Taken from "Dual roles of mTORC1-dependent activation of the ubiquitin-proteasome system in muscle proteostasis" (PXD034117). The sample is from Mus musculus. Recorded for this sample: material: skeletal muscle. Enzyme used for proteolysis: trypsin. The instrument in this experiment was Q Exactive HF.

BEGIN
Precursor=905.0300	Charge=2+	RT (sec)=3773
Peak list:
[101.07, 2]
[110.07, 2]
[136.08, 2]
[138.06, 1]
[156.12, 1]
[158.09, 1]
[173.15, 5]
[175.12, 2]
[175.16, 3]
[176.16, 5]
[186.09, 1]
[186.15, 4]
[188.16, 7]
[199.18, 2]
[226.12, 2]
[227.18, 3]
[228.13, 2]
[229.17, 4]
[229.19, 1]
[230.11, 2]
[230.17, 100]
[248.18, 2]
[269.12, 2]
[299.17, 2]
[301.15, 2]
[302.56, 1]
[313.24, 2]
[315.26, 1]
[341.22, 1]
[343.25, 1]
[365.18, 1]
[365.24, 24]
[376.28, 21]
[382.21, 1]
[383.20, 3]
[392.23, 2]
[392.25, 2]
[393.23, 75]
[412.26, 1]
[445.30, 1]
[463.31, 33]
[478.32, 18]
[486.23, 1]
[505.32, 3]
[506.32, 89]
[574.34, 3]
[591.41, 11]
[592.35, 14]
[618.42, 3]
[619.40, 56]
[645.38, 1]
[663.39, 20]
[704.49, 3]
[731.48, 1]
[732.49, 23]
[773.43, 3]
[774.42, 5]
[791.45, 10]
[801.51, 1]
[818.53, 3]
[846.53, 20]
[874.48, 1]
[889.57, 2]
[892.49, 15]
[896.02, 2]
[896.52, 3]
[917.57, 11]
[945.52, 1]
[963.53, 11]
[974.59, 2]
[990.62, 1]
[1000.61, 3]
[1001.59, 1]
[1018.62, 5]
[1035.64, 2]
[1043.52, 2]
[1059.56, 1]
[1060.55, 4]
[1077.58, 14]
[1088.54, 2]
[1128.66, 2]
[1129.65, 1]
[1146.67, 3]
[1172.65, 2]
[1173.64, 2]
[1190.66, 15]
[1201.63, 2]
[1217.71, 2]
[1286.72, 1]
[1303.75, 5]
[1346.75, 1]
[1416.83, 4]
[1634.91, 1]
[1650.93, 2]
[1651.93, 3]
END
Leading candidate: (tmt)-YLILNATQAESK(tmt)
ID confidence: 0.99
Could also be: none
Mass error: +0.3 ppm; Explained intensity: 89%; Backbone bonds with an ion: 11 of 11; Protein's organism: Mus musculus; Measured neutral mass: 1808.045 Da
Interpreted peaks: 101.07 is imm Q | 136.08 is imm Y | 158.09 is NA-CO internal | 186.09 is NA internal | 199.18 is LI-CO internal | 227.18 is LI internal | 228.13 is LN internal | 230.11 is TQ internal | 230.17 is intact tag | 299.17 is LNA internal | 301.15 is ATQ internal | 341.22 is ILN internal | 365.24 is a1 | 376.28 is y1 | 393.23 is b1 | 412.26 is ILNA internal | 445.30 is y2-H2O | 463.31 is y2 | 478.32 is a2 | 506.32 is b2 | 574.34 is y3-H2O | 591.41 is a3 | 592.35 is y3 | 619.40 is b3 | 645.38 is y4-H2O | 663.39 is y4 | 704.49 is a4 | 732.49 is b4 | 773.43 is y5-H2O | 774.42 is y5-NH3 | 791.45 is y5 | 818.53 is a5 | 846.53 is b5 | 874.48 is y6-H2O | 889.57 is a6 | 892.49 is y6 | 896.02 is parent-H2O++ | 896.52 is parent-NH3++ | 917.57 is b6 | 945.52 is y7-H2O | 963.53 is y7 | 990.62 is a7 | 1000.61 is b7-H2O | 1001.59 is b7-NH3 | 1018.62 is b7 | 1059.56 is y8-H2O | 1060.55 is y8-NH3 | 1077.58 is y8 | 1128.66 is b8-H2O | 1129.65 is b8-NH3 | 1146.67 is b8 | 1172.65 is y9-H2O | 1173.64 is y9-NH3 | 1190.66 is y9 | 1217.71 is b9 | 1286.72 is y10-NH3 | 1303.75 is y10 | 1346.75 is b10 | 1416.83 is y11